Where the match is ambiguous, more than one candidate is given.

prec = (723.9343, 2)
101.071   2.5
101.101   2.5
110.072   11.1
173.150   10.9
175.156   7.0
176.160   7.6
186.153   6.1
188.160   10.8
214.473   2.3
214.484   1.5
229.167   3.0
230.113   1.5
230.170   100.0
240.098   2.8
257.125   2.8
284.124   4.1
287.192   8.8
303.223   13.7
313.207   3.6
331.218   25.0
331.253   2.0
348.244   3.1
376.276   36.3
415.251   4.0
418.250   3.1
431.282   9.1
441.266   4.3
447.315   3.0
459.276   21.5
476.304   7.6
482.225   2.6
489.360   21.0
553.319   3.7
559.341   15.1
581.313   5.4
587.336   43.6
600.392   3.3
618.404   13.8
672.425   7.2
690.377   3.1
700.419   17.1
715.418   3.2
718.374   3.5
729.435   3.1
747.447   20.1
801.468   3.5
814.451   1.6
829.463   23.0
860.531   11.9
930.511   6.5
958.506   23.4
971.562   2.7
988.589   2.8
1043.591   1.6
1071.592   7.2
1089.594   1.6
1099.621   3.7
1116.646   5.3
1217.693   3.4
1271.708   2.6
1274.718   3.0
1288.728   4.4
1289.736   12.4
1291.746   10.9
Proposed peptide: (tmt)-TQQIEELK(tmt)
ID confidence: 50%
Other contenders: (tmt)-TQQLEELK(tmt) - 50%
The sequence fits with Ile and with Leu.
Assigned peaks (best match): 376.276 (y1), 489.360 (y2), 618.404 (y3), 747.447 (y4), 860.531 (y5), 988.589 (y6), 1116.646 (y7), 331.218 (b1), 459.276 (b2), 587.336 (b3), 700.419 (b4), 829.463 (b5), 958.506 (b6), 1071.592 (b7), 600.392 (y3-H2O), 729.435 (y4-H2O), 971.562 (y6-NH3), 1099.621 (y7-NH3), 441.266 (b2-H2O), 303.223 (a1), 431.282 (a2), 559.341 (a3), 672.425 (a4), 801.468 (a5), 930.511 (a6), 1043.591 (a7), 715.418 (p-NH3^2+), 257.125 (internal-QQ), 101.071 (imm Q), 230.170 (tag ion)

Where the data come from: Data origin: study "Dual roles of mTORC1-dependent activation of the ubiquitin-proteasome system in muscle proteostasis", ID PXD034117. Sample origin: Mus musculus. Sample details: material: skeletal muscle. Peptides were generated by digestion with trypsin. Recorded on Q Exactive HF.